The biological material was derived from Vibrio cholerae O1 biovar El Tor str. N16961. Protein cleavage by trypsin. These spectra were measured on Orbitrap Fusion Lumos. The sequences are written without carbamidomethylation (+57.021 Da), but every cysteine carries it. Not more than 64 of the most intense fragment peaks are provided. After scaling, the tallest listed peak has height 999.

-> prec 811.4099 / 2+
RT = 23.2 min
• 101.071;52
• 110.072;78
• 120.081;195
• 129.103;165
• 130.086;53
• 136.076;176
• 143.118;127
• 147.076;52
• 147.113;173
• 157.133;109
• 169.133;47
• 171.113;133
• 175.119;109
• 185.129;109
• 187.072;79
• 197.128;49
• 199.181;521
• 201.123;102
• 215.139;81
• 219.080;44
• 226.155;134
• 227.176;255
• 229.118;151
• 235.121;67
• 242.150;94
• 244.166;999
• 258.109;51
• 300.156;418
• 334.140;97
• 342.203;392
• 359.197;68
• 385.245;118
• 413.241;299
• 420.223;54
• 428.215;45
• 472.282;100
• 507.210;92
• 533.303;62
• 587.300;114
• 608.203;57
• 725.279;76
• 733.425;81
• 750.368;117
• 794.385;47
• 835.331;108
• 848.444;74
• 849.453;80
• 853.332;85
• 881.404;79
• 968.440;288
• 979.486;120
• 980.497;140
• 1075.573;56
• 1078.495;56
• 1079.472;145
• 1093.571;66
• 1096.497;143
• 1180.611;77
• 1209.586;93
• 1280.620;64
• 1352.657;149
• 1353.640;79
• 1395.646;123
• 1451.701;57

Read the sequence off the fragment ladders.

Converting the precursor at m/z 811.4099 (2+) to neutral mass gives 1620.805 Da.

y series (read from the C-terminus; start 19.018, water plus a proton):
y1 147.113: +128.095 = K
y2 244.166: +97.053 = P
y3 359.197: +115.031 = D
y4 472.282: +113.085 = L/I
y5 587.300: +115.018 = D
y6 750.368: +163.068 = Y
y7 881.404: +131.036 = M
y8 968.440: +87.036 = S
y9 1096.497: +128.057 = Q
y10 1209.586: +113.089 = L/I
y11 1280.620: +71.034 = A
y12 1395.646: +115.026 = D
The whole peptide (MH+) lies 226.17 above the last y ion, matching perhaps L/I + L/I

b ladder, read from the N-terminal end, beginning with a proton (1.007):
b2 227.176: +226.169 = perhaps L/I + L/I
b3 342.203: +115.027 = D
b4 413.241: +71.038 = A

These steps get as far as (226.169 Da)DALQSMYDLDPK, leaving the gaps open. L stands for leucine or isoleucine, which have the same mass.

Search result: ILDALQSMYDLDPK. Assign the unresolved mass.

226.169 Da is IL, whose residues add up to 226.168.
Calculated mass 1620.807 Da; observed 1620.805 Da.

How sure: near certain, 99%
Ion assignments: 147.11 y1+, 244.17 y2+, 359.20 y3+, 472.28 y4+, 587.30 y5+, 750.37 y6+, 881.40 y7+, 968.44 y8+, 1096.50 y9+, 1209.59 y10+, 1280.62 y11+, 1395.65 y12+, 227.18 b2+, 342.20 b3+, 413.24 b4+, 129.10 y1-H2O+, 130.09 y1-NH3+, 226.16 y2-H2O+, 1078.50 y9-H2O+, 1079.47 y9-NH3+, 199.18 a2+, 385.25 a4+, 157.13 internal AL-CO, 185.13 internal AL, 187.07 internal DA, 201.12 internal LD-CO, 219.08 internal SM, 229.12 internal LD, 242.15 internal LQ, 300.16 internal LDA, 428.22 internal DALQ, 507.21 internal YDLD, 101.07 immonium Q, 136.08 immonium Y